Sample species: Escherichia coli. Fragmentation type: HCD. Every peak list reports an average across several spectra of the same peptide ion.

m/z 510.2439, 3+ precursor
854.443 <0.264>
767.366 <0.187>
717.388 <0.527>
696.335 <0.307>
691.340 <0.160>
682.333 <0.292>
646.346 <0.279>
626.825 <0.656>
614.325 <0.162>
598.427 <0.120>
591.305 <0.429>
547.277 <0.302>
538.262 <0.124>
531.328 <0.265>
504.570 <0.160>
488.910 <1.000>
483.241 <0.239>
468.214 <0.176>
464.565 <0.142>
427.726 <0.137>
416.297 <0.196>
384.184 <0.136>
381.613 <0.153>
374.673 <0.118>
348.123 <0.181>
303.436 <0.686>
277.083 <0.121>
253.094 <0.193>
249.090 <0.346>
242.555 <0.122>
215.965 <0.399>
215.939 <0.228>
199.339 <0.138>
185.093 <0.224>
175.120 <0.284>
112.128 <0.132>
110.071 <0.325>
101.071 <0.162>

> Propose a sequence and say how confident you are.
M(+15.99)EAAQQHADDKIR
Certainty: near certain, 99%
Not ruled out: none found

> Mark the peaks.
101.071 (imm Q), 110.071 (imm H), 175.120 (y(1)), 249.090 (a(2)), 277.083 (b(2)), 348.123 (b(3)), 416.297 (y(3)), 427.726 (y(7)^2), 483.241 (y(8)-NH3^2), 488.910 (precursor-CH4SO^3), 504.570 (precursor-NH3^3), 531.328 (y(4)), 547.277 (y(9)-NH3^2), 591.305 (y(10)^2), 626.825 (y(11)^2), 646.346 (y(5)), 682.333 (y(12)-H2O^2), 691.340 (y(12)^2), 717.388 (y(6)), 854.443 (y(7))

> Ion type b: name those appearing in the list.
b2 and b3.